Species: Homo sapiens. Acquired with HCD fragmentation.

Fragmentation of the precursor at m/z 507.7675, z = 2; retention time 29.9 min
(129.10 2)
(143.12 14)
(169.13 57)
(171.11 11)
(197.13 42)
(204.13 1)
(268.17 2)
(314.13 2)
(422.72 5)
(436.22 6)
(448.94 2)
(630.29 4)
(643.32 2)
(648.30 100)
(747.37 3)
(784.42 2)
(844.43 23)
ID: VAPVPDTMGK
P(correct): 99%
Competing matches: -
Mods: none
Mass error: -1.1 ppm
Backbone bonds with an ion: 5 of 9
From protein: Telomerase-binding protein EST1A (SMG6, Q86US8)
Residues: 1156-1165
Measured neutral mass: 1013.520 Da
Fragment ions:
648.30,y6
169.13,int(PV-CO)
197.13,int(PV)
844.43,y8
143.12,a2
171.11,b2
436.22,y4
422.72,y8++
630.29,y6-H2O
747.37,y7
129.10,y1-H2O
268.17,b3
314.13,int(PDT)
204.13,y2